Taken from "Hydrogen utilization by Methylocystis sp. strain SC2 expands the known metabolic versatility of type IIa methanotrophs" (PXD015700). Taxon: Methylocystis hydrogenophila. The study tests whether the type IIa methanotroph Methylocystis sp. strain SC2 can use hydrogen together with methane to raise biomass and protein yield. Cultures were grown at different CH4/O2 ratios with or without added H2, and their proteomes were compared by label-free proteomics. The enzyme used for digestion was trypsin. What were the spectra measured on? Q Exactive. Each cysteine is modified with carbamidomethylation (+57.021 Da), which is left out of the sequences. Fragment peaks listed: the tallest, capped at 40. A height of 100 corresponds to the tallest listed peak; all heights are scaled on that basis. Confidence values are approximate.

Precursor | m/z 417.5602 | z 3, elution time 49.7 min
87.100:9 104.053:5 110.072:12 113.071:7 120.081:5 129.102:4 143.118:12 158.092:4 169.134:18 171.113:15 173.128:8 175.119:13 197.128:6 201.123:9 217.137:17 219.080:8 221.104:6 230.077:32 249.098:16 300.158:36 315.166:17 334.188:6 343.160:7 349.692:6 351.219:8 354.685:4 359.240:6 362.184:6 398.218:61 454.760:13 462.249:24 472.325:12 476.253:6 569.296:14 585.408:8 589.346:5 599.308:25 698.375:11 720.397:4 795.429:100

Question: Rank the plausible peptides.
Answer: LGGDIPVHGVMR (99%)

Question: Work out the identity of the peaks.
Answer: 104.053 imm M; 110.072 imm H; 143.118 a2; 158.092 y1-NH3; 169.134 int. PV-CO; 171.113 b2; 175.119 y1; 197.128 int. PV; 230.077 int. GGD; 300.158 y5^2; 315.166 a4; 334.188 int. PVH; 343.160 b4; 349.692 y6^2; 398.218 y7^2; 454.760 y8^2; 462.249 y4; 569.296 y11^2; 599.308 y5; 698.375 y6; 795.429 y7

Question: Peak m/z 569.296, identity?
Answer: The ion observed at m/z 569.296 is y11^2. It represents the last 11 residues (GGDIPVHGVMR), charge 2+.

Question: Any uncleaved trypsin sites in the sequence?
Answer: None.